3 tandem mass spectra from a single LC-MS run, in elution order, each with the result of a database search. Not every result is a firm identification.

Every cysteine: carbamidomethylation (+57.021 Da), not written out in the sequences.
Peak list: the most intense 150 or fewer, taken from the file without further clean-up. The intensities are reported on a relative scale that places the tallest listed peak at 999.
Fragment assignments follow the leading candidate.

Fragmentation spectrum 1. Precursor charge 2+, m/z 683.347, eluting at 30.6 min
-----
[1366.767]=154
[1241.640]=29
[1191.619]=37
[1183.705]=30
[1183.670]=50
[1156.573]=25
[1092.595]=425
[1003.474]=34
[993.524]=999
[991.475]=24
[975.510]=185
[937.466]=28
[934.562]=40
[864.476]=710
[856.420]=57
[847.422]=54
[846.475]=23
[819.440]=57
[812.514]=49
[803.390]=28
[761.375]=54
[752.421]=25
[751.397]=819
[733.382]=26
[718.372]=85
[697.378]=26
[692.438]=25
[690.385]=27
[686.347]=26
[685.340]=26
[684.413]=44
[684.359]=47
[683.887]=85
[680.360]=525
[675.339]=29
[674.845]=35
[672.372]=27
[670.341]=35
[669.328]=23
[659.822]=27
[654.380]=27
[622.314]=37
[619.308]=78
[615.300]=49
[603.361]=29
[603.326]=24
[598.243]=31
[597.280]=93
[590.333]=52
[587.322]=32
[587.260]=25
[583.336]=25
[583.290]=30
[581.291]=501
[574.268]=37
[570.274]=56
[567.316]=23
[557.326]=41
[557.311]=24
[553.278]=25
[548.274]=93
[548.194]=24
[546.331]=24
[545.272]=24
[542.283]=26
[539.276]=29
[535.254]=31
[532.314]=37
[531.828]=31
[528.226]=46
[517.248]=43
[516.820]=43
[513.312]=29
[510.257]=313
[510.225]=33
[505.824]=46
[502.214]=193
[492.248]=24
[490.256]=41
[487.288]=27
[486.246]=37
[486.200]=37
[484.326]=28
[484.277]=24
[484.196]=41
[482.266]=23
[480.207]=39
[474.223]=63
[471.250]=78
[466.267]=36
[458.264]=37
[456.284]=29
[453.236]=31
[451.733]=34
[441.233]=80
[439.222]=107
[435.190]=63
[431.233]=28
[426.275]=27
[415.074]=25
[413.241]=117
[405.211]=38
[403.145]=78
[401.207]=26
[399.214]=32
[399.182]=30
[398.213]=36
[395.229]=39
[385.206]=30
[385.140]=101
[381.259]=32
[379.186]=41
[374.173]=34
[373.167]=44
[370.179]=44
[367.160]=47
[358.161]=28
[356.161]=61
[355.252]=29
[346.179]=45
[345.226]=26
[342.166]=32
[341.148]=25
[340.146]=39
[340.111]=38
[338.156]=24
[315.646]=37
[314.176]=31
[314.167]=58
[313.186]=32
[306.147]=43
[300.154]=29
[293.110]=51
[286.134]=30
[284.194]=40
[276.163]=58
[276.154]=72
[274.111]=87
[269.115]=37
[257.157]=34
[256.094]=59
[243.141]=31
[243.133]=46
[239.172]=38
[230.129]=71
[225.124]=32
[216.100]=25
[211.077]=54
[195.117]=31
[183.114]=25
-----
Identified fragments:
  993.52 y9
  751.40 y7
  864.48 y8
  680.36 y6
  581.29 y5
  1092.60 y10
  510.26 y4
  502.21 b5
  975.51 y9-H2O
  413.24 VELA internal
  439.22 y3
  597.28 b6-H2O
  276.15 y2
  435.19 AAYE internal
  256.09 b3-H2O
  293.11 YE internal
  615.30 b6
  243.13 EL internal
  373.17 b4
  306.15 AAY internal
  484.20 b5-H2O
  284.19 LAV internal
  405.21 VAAY internal
  674.85 precursor-NH3(2+)
  225.12 EL-H2O internal
  313.19 AVAA internal
  358.16 EVE internal
  733.38 y7-H2O
  492.25 y4-H2O
  846.48 y8-H2O
Matches: {"GSEVELAVAAYEK": "99%"}
Species: Escherichia coli

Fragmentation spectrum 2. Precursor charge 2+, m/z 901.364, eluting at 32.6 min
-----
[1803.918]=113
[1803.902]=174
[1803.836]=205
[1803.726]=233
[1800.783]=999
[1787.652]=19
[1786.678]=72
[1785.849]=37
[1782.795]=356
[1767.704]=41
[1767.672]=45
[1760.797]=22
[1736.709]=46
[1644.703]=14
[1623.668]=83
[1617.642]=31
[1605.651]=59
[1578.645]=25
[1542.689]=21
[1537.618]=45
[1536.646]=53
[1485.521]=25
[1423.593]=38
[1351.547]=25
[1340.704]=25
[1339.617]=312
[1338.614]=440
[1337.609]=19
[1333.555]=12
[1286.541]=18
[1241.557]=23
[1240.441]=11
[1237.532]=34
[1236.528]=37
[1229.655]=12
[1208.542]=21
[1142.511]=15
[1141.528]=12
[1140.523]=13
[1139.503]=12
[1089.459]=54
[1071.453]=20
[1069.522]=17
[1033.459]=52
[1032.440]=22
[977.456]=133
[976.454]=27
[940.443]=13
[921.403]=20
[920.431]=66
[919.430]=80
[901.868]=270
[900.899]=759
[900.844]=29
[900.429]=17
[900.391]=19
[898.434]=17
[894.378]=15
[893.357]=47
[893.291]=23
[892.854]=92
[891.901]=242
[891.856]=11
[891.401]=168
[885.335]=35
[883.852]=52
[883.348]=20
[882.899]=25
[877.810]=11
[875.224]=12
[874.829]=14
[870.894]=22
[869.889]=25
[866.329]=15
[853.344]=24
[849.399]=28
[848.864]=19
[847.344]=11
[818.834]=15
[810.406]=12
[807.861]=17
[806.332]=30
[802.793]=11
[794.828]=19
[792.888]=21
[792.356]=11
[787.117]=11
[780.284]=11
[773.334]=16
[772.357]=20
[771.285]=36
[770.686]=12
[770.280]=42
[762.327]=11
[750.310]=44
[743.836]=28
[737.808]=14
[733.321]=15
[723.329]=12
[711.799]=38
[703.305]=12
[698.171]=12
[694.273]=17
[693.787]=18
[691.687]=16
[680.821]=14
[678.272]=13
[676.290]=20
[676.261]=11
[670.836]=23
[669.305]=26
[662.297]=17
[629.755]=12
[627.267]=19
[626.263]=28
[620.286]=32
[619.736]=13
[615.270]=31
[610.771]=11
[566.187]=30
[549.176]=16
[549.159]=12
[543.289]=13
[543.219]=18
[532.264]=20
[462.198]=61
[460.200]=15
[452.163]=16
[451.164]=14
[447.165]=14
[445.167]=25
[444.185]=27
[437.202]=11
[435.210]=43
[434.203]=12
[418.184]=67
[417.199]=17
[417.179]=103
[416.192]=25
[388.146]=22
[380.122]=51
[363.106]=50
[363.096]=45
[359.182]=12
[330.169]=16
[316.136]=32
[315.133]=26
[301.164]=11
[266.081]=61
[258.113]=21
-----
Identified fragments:
  892.85 precursor-NH3(2+)
  1623.67 b15
  266.08 y2
  1605.65 b15-H2O
  1089.46 b10
  1536.65 b14
  380.12 y3
  893.36 precursor-NH3(2+) iso1
  363.10 y3-NH3
  770.28 y7
  711.80 b13(2+)
  1236.53 b11
  771.29 y7 iso1
  1237.53 b11 iso1
  566.19 y5
  1485.52 y13-NH3
  1351.55 b12
  1032.44 b9
  1208.54 a11
  676.29 b12(2+)
  1071.45 b10-H2O
  451.16 y4
  549.16 y5-NH3
  1333.56 b12-H2O
  780.28 y14(2+)
  1240.44 y11
Matches: {"EIGYVHSDMGFDANSC": "80%"}

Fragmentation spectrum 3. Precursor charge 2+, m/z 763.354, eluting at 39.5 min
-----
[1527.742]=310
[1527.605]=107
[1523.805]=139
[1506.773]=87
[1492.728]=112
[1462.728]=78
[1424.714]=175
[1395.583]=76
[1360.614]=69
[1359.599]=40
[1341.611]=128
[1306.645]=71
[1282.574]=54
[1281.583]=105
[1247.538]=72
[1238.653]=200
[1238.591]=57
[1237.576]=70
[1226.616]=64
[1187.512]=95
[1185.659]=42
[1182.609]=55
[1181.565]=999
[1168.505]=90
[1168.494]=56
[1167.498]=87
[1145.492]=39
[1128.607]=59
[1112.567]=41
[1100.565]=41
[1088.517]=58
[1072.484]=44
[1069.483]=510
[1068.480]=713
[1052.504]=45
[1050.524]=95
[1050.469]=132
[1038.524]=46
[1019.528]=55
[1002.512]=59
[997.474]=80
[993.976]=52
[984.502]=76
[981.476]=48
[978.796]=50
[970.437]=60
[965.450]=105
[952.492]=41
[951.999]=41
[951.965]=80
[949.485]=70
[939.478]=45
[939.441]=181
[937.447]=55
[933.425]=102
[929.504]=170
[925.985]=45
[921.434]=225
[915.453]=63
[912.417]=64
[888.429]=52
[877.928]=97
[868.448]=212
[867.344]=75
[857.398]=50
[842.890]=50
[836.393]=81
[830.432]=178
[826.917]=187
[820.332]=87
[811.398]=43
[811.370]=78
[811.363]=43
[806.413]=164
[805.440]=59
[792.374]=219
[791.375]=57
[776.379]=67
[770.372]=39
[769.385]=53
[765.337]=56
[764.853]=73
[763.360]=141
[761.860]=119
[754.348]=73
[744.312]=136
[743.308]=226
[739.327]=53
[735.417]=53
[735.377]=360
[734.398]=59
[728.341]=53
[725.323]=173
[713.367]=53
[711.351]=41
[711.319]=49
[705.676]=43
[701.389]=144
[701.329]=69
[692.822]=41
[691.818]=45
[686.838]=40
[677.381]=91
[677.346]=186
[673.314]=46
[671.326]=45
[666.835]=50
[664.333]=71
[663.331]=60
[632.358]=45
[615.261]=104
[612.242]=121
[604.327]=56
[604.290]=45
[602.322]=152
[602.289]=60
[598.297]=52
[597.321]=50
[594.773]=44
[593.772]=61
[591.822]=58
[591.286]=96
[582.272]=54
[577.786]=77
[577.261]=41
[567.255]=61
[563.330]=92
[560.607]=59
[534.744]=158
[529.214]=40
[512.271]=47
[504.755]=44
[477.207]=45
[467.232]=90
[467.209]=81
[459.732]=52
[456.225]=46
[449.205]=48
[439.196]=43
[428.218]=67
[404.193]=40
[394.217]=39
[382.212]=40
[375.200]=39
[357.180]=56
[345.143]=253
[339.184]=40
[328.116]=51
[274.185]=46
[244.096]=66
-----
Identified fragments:
  1181.57 b10
  1068.48 b9
  1069.48 b9 iso1
  345.14 y2
  921.43 b8-H2O
  792.37 b7
  939.44 b8
  534.74 b9(2+)
  763.36 precursor(2+)
  1050.47 b9-H2O
  591.29 b10(2+)
  467.21 b4
  754.35 precursor-H2O(2+)
  663.33 b6
  582.27 b10-H2O(2+)
Matches: {"MTPHPVEFELYY": "99%"}
Species: Escherichia coli

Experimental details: The study's record names Saccharomyces cerevisiae and Escherichia coli str. K-12 substr. W3110. The study develops a workflow to enrich newly synthesised proteins labelled by BONCAT (azidohomoalanine) using click chemistry and streptavidin affinity capture for metaproteomics. It was tested on a mixture of AHA-labelled E. coli shifted from glucose to lactose and unlabelled yeast. It was then applied to a laboratory biogas reactor community shifted from glucose to ethanol. Conditions of this sample: extract: newly synthesised protein eluate (amino acid-blocked streptavidin beads). Protease for the digest: trypsin. Spectrometer: Bruker Daltonics timsTOF series.